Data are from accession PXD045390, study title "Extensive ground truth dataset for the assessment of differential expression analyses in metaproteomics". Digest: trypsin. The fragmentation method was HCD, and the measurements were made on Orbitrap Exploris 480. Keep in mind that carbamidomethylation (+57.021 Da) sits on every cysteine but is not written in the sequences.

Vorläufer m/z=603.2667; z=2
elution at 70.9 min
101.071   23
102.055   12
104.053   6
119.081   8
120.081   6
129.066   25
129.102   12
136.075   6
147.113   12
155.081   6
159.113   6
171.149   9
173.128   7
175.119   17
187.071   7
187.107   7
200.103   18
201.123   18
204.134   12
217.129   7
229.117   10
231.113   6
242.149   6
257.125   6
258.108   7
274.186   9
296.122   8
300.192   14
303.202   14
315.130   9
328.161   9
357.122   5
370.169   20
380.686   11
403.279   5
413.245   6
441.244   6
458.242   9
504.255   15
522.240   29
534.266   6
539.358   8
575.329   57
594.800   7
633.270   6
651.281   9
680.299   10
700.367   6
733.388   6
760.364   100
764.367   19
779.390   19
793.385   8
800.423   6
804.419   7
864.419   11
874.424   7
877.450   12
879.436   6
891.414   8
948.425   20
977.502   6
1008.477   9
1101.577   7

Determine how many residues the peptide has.
The peptide is 11 residues long.

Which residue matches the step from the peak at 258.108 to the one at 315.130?
A difference of 57.022 is observed; it matches glycine (G), residue mass 57.021.

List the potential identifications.
GAEGMPEMLDR
Probability: 0.99

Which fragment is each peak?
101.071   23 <a2+>
102.055   12 <imm E>
104.053   6 <imm M>
119.081   8 <?>
120.081   6 <?>
129.066   25 <b2+>
129.102   12 <?>
136.075   6 <?>
147.113   12 <?>
155.081   6 <?>
159.113   6 <?>
171.149   9 <?>
173.128   7 <?>
175.119   17 <y1+>
187.071   7 <?>
187.107   7 <?>
200.103   18 <?>
201.123   18 <?>
204.134   12 <?>
217.129   7 <?>
229.117   10 <?>
231.113   6 <?>
242.149   6 <?>
257.125   6 <?>
258.108   7 <b3+>
274.186   9 <?>
296.122   8 <?>
300.192   14 <?>
303.202   14 <?>
315.130   9 <b4+>
328.161   9 <?>
357.122   5 <?>
370.169   20 <?>
380.686   11 <y6++>
403.279   5 <?>
413.245   6 <?>
441.244   6 <?>
458.242   9 <?>
504.255   15 <?>
522.240   29 <?>
534.266   6 <y4+>
539.358   8 <?>
575.329   57 <?>
594.800   7 <?>
633.270   6 <?>
651.281   9 <?>
680.299   10 <?>
700.367   6 <?>
733.388   6 <?>
760.364   100 <y6+>
764.367   19 <?>
779.390   19 <?>
793.385   8 <?>
800.423   6 <?>
804.419   7 <?>
864.419   11 <?>
874.424   7 <?>
877.450   12 <?>
879.436   6 <?>
891.414   8 <?>
948.425   20 <y8+>
977.502   6 <?>
1008.477   9 <?>
1101.577   7 <?>
Probably mixed in: AGAQLLEPMM(ox)K, 2+, precursor 602.81. Ions: 147.113 y1+ | 200.103 b3+ | 328.161 b4+ | 441.244 b5+ | 522.240 y4+ | 651.281 y5+ | 764.367 y6+ | 877.450 y7+